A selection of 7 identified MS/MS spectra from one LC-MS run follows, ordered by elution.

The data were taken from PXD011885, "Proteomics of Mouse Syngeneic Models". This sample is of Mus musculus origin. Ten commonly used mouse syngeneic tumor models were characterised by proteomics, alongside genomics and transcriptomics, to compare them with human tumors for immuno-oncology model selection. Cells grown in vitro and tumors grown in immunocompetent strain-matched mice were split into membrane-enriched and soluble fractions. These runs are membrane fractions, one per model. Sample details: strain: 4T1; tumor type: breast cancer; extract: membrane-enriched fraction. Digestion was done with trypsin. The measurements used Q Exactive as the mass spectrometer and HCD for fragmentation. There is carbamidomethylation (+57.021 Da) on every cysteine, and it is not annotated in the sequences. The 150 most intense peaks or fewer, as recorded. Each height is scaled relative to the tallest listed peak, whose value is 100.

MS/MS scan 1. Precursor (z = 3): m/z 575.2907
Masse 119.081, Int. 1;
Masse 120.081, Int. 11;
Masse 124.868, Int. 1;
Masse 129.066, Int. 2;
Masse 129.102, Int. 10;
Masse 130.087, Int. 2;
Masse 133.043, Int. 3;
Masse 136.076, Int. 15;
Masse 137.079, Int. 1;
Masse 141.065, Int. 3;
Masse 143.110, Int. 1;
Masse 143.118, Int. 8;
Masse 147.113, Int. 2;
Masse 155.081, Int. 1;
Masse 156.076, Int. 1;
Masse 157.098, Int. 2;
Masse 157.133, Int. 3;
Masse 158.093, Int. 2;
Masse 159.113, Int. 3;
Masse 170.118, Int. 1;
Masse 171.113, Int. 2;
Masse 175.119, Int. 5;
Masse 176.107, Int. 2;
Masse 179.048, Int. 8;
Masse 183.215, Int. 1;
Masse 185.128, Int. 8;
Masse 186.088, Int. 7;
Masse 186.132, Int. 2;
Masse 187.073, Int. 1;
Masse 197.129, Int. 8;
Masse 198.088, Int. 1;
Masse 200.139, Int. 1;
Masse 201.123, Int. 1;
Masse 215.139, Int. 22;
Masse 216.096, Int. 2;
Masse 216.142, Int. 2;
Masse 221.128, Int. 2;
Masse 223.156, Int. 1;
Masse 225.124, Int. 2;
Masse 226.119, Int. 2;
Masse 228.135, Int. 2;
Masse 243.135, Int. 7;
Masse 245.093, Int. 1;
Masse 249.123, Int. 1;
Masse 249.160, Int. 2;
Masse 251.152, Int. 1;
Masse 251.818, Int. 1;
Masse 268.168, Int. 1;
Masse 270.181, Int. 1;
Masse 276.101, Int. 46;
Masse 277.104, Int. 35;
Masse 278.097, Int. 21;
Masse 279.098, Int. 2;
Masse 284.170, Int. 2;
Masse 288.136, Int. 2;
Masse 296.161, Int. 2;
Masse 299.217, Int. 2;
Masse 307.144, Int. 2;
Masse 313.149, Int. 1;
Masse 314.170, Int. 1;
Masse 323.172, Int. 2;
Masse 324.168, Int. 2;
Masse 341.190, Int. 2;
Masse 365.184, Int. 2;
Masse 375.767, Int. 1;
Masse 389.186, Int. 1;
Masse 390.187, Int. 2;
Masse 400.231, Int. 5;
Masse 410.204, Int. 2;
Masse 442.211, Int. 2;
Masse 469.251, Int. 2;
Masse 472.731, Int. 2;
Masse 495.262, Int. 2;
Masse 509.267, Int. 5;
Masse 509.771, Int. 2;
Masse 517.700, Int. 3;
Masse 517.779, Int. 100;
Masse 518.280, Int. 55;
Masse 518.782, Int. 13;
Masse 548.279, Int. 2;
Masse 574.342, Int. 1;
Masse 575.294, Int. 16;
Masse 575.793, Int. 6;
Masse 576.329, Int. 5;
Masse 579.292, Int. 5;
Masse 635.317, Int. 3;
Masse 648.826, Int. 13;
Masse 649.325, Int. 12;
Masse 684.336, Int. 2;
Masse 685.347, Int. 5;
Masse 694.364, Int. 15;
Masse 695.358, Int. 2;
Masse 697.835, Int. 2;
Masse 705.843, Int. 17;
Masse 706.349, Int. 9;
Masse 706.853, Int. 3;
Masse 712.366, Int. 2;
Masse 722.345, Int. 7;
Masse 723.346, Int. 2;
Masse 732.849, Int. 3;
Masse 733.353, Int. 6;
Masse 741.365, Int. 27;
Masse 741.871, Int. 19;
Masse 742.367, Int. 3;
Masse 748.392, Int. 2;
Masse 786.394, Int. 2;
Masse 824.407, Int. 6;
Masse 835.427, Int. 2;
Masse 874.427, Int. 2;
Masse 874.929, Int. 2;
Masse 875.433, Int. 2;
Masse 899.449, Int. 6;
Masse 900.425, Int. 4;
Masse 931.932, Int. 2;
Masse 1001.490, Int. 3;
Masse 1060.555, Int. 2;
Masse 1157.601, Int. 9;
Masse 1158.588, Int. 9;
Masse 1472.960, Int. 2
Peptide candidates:
- ELANFDPSRPGPPNGR	fairly high, 90%
Chemical formula: C74H114N24O24
Matched intensity: 52%
Species: Mus musculus
Neutral mass: 1722.850 Da
Marked peaks: 120.081 immonium F, 155.081 int. PG, 157.133 int. LA-CO, 158.093 y1-NH3, 175.119 y1, 185.128 int. LA, 186.088 int. AN, 186.132 int. LA 13C, 215.139 a2, 216.142 a2 13C, 225.124 b2-H2O, 243.135 b2, 296.161 b3-H2O, 314.170 b3, 341.190 int. PSR, 410.204 b4-H2O, 469.251 y9++, 509.267 y10-NH3++, 509.771 y10-NH3++ 13C, 517.779 y10++, 518.280 y10++ 13C, 518.782 y10++ 13C2, 648.826 y12++, 649.325 y12++ 13C, 694.364 y7, 705.843 y13++, 706.349 y13++ 13C, 706.853 y13++ 13C2, 732.849 y14-NH3++, 741.365 y14++, 741.871 y14++ 13C, 742.367 y14++ 13C2

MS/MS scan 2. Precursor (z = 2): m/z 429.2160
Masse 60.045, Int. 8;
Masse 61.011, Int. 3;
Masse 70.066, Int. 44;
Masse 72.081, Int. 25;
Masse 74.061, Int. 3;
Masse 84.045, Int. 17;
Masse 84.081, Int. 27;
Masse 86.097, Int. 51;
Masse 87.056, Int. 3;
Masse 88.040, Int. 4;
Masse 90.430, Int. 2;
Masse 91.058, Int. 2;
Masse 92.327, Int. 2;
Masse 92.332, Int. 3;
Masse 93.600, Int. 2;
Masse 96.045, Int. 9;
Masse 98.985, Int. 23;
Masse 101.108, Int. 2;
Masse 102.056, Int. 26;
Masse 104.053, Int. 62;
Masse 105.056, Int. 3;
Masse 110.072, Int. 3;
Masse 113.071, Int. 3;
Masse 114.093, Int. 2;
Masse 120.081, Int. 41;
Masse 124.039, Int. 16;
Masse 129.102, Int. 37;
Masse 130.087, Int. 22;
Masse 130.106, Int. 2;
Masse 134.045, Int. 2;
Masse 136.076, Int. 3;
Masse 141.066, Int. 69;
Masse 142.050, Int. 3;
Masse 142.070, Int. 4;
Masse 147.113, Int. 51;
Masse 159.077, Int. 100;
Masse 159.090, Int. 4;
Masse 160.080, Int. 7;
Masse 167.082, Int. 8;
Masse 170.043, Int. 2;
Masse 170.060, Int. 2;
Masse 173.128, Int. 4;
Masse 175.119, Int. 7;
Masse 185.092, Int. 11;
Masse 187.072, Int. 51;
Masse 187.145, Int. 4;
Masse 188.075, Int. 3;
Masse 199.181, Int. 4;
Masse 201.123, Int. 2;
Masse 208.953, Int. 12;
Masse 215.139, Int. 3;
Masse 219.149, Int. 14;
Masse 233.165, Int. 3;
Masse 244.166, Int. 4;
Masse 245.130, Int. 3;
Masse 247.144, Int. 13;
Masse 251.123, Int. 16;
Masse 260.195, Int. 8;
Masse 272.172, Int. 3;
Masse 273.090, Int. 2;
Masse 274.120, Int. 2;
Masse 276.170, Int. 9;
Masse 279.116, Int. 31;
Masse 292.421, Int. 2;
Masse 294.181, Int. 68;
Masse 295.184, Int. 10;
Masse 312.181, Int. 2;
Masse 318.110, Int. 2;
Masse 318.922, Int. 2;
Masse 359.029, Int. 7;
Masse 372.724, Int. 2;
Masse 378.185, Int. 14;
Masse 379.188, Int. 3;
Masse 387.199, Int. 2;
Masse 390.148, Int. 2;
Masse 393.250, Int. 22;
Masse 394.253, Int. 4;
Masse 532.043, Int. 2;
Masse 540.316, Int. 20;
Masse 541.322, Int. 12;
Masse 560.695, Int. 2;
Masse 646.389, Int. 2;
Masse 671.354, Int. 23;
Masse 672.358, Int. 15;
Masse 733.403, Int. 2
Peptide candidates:
- GEMFVFK	high, 99%
Chemical formula: C41H60N8O10S
Matched intensity: 66%
Neutral mass: 856.417 Da
Marked peaks: 72.081 immonium V, 84.045 immonium E-H2O, 84.081 immonium K-NH3, 101.108 immonium K, 102.056 immonium E, 104.053 immonium M, 105.056 immonium M 13C, 120.081 immonium F, 129.102 y1-H2O, 130.087 y1-NH3, 130.106 y1-H2O 13C, 147.113 y1, 159.077 a2, 160.080 a2 13C, 187.072 b2, 188.075 b2 13C, 219.149 int. FV-CO, 247.144 int. FV, 251.123 int. MF-CO, 276.170 y2-H2O, 279.116 int. MF, 294.181 y2, 295.184 y2 13C, 318.110 b3, 378.185 int. MFV, 379.188 int. MFV 13C, 393.250 y3, 394.253 y3 13C, 540.316 y4, 541.322 y4 13C, 671.354 y5, 672.358 y5 13C

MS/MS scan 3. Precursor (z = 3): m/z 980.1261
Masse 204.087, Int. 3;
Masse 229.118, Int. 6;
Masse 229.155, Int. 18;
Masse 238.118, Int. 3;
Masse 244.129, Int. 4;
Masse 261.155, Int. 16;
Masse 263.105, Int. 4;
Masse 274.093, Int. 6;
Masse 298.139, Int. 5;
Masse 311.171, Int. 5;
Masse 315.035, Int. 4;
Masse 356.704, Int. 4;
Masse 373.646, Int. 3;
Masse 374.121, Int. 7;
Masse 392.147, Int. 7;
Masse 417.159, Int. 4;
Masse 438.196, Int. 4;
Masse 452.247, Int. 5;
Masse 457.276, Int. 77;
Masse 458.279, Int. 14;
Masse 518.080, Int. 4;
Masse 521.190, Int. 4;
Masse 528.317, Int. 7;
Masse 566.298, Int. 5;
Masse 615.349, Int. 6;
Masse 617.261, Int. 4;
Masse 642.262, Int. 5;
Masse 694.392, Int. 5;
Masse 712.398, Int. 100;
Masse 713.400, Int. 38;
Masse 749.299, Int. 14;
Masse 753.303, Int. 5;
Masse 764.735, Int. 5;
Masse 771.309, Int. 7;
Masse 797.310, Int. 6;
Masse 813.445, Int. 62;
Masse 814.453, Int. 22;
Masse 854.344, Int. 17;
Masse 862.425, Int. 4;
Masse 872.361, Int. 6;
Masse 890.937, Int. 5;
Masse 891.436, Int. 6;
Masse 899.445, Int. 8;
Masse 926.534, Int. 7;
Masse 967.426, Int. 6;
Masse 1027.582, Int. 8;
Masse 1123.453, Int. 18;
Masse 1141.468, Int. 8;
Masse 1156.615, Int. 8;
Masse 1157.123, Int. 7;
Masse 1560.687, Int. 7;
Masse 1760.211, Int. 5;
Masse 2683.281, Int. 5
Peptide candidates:
- VEFDEEFSGTPAEGTGEETLTPSAPVNK	fairly high, 90%
Chemical formula: C127H192N30O50
Matched intensity: 77%
Species: Mus musculus
Neutral mass: 2937.356 Da
Marked peaks: 229.118 b2, 244.129 y2-NH3, 261.155 y2, 263.105 int. FD, 298.139 int. PAE, 311.171 int. PVN, 356.704 y7++, 374.121 int. DEE, 392.147 int. EFD, 417.159 int. TGEE, 452.247 int. PSAPV, 457.276 y4, 458.279 y4 13C, 521.190 int. EFDE, 528.317 y5, 615.349 y6, 694.392 y7-H2O, 712.398 y7, 713.400 y7 13C, 749.299 b6, 813.445 y8, 814.453 y8 13C, 890.937 y18-NH3++, 891.436 y18-NH3++ 13C, 899.445 y18++, 926.534 y9, 1027.582 y10, 1123.453 b10-H2O, 1141.468 b10, 1156.615 y11

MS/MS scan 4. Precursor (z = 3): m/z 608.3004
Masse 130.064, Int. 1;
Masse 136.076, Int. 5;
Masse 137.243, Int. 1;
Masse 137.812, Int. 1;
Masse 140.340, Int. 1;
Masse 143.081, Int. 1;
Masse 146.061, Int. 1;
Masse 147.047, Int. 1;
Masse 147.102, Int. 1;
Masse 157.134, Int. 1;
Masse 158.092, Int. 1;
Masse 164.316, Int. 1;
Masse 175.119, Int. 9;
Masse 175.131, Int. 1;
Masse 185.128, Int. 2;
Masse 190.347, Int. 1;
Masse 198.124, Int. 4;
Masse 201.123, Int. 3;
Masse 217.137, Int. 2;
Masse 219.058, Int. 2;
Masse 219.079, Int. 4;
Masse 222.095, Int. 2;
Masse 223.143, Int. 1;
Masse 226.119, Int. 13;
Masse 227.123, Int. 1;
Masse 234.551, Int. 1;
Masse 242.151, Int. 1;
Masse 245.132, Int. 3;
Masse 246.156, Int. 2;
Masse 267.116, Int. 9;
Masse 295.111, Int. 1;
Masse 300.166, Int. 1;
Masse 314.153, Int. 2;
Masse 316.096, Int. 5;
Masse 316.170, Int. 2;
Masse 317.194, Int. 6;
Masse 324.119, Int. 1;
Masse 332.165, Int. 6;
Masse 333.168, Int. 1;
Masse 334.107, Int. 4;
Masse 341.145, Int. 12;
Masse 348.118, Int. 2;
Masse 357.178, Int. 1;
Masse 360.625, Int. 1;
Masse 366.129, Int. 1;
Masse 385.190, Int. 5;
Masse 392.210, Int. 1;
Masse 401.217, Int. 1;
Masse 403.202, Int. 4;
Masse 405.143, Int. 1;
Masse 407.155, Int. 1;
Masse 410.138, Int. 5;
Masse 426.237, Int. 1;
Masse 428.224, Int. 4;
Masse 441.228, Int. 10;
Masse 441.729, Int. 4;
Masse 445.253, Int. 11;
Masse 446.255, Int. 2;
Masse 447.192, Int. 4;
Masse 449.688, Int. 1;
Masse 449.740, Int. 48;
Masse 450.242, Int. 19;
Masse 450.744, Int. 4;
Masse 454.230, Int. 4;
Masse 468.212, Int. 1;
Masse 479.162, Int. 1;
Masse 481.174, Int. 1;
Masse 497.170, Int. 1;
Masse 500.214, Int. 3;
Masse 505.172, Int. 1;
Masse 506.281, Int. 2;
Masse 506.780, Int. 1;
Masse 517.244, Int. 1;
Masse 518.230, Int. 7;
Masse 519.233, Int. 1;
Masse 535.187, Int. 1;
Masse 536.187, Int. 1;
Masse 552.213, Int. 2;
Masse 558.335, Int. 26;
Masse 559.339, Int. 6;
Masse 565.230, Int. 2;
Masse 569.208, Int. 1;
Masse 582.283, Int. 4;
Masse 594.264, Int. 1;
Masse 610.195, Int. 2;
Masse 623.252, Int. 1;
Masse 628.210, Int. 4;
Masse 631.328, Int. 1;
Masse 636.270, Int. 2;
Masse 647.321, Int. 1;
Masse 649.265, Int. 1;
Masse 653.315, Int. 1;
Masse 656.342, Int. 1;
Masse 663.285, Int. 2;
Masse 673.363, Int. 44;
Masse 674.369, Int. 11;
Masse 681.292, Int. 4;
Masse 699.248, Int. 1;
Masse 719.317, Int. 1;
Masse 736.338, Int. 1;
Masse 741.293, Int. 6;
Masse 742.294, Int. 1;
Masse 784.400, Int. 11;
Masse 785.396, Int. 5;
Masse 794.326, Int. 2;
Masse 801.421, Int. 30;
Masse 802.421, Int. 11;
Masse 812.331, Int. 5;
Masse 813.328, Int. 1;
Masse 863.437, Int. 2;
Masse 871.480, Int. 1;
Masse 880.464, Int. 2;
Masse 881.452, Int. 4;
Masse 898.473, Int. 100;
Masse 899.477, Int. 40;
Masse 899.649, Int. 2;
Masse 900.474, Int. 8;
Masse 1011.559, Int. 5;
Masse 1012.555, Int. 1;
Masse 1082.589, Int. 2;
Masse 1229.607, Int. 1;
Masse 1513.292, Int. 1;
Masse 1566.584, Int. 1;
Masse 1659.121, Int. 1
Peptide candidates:
- MYDSMLALPQDLQAAR	high, 99%
Chemical formula: C78H127N21O25S2
Matched intensity: 86%
Species: Mus musculus
Neutral mass: 1821.879 Da
Marked peaks: 136.076 immonium Y, 143.081 int. AA, 157.134 int. LA-CO, 158.092 y1-NH3, 175.119 y1, 185.128 int. LA, 198.124 int. PQ-CO, 217.137 int. ML-CO, 219.079 int. SM, 226.119 int. PQ, 227.123 int. PQ 13C, 242.151 int. LQ, 245.132 int. ML, 246.156 y2, 267.116 a2, 295.111 b2, 300.166 y3-NH3, 314.153 int. SML-H2O, 316.096 int. DSM-H2O, 316.170 int. MLA, 317.194 y3, 332.165 int. SML, 333.168 int. SML 13C, 334.107 int. DSM, 341.145 int. PQD, 348.118 int. YDS-H2O, 357.178 int. QDL, 366.129 int. YDS, 392.210 y7-H2O++, 401.217 y7++, 403.202 int. SMLA, 410.138 b3, 428.224 y4-NH3, 441.228 y8-NH3++, 441.729 y8-NH3++ 13C, 445.253 y4, 446.255 y4 13C, 447.192 int. DSML, 449.740 y8++, 450.242 y8++ 13C, 450.744 y8++ 13C2, 454.230 int. LPQD, 479.162 b4-H2O, 497.170 b4, 506.281 y9++, 506.780 y9++ 13C, 558.335 y5, 559.339 y5 13C, 610.195 b5-H2O, 628.210 b5, 673.363 y6, 674.369 y6 13C, 741.293 b6, 742.294 b6 13C, 784.400 y7-NH3, 794.326 b7-H2O, 801.421 y7, 802.421 y7 13C, 812.331 b7, 813.328 b7 13C, 880.464 y8-H2O, 881.452 y8-NH3, 898.473 y8, 899.477 y8 13C, 900.474 y8 13C2, 1011.559 y9, 1012.555 y9 13C, 1082.589 y10

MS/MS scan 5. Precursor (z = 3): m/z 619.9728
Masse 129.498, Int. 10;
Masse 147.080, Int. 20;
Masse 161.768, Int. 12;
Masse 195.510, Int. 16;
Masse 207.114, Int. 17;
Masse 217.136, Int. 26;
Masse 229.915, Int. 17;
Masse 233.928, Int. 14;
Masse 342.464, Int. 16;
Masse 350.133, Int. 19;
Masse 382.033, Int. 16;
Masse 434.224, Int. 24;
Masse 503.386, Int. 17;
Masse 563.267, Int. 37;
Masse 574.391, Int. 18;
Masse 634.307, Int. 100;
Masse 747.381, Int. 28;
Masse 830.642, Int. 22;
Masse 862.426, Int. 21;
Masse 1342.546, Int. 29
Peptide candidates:
- MLLEQFSFDIAEEASK	fairly high, 90%
Chemical formula: C83H128N18O28S
Matched intensity: 53%
Species: Mus musculus
Neutral mass: 1856.897 Da
Marked peaks: 217.136 a2, 350.133 int. SFD, 434.224 y4, 563.267 y5, 634.307 y6, 747.381 y7, 862.426 y8

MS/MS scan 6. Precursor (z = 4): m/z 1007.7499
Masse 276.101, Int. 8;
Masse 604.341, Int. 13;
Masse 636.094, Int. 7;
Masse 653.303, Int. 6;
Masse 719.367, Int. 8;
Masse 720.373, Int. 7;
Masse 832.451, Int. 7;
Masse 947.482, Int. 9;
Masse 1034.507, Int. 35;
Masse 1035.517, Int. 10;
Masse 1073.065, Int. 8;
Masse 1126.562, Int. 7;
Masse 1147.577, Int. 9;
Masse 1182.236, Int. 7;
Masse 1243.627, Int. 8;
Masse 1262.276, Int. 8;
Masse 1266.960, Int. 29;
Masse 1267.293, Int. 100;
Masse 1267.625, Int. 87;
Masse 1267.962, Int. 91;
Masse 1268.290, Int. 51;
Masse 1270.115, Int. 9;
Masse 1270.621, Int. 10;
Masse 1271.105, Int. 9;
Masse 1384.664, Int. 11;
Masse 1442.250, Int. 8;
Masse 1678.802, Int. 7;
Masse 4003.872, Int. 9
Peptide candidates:
- TQPCSCWPKPDSVVLEWRPGSTAQILSDLDLTSQR	fairly high, 90%
Chemical formula: C174H275N49O57S2
Matched intensity: 73%
Neutral mass: 4026.970 Da
Marked peaks: 604.341 y5, 719.367 y6, 720.373 y6 13C, 832.451 y7, 947.482 y8, 1034.507 y9, 1035.517 y9 13C, 1147.577 y10, 1266.960 y33+++, 1267.293 y33+++ 13C, 1267.625 y33+++ 13C2, 1267.962 y33+++ 13C3, 1384.664 b24++, 1442.250 y26++

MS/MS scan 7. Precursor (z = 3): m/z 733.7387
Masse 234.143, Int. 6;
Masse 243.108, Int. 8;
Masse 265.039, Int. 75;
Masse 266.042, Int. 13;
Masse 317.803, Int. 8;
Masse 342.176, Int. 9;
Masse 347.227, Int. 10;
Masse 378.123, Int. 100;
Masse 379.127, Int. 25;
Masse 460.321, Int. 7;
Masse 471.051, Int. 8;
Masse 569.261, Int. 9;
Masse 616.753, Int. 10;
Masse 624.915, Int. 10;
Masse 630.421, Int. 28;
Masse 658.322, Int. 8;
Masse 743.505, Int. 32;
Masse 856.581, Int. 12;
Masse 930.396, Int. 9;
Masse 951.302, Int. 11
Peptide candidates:
- QNVVFSSETYSTLIGLLLSK	fairly high, 90%
Chemical formula: C100H163N23O32
Matched intensity: 30%
Species: Mus musculus
Neutral mass: 2198.194 Da
Marked peaks: 234.143 y2, 243.108 b2, 342.176 b3, 347.227 y3, 460.321 y4, 630.421 y6, 658.322 b6-NH3, 743.505 y7, 856.581 y8